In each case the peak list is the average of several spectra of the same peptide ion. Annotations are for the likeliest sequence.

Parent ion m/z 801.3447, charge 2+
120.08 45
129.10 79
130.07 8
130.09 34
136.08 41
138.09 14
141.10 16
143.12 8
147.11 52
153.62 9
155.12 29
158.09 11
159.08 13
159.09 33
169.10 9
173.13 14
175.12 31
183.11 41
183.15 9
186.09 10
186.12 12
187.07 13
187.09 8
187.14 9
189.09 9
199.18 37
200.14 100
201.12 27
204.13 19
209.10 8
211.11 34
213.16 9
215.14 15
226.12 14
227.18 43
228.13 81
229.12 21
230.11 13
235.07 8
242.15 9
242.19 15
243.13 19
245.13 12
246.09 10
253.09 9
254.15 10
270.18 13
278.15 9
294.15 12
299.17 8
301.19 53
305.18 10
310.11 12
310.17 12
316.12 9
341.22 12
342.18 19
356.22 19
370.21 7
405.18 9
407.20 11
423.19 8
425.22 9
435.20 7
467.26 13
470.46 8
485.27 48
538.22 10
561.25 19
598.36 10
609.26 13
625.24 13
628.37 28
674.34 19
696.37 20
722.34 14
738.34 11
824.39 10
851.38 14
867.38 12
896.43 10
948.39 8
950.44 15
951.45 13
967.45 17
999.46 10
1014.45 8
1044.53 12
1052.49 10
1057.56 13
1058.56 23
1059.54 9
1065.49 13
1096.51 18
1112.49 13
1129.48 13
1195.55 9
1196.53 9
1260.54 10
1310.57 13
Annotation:
- y1 +K, 147.11
- y2 +M(+15.99), 294.15
- y3 +E, 423.19
- y4 +D, 538.22
- y5 +S, 625.24
- y6 +L, 738.34
- y7 +E, 867.38
- y8 +F, 1014.45
- y9 +N(+0.98), 1129.48
- b2 +NL, 228.13
- b3 +N, 342.18
- y1-H2O, 129.10
- y1-NH3, 130.09
- y3-H2O, 405.18
- y5-CH4SO, 561.25
- y6-CH4SO, 674.34
- y8-CH4SO, 950.44
- y9-CH4SO, 1065.49
- y10-CH4SO, 1196.53
- y11-CH4SO, 1310.57
- b2-NH3, 211.11
- a2, 200.14
- Imm-F, 120.08
- y8-CH4SO iso1, 951.45
Peptide call: NLNMN(+0.98)FELSDEM(+15.99)K
Estimated probability: 0.99
Calculated monoisotopic mass: 1600.6749 Da; Bonds covered: 11 of 12; Protein match: Glutamate/aspartate import solute-binding protein (gltI, P37902); Organism: Escherichia coli; Residues the ladder does not order: N1-L2

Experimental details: The sample material stems from Escherichia coli. Precursors were fragmented using HCD.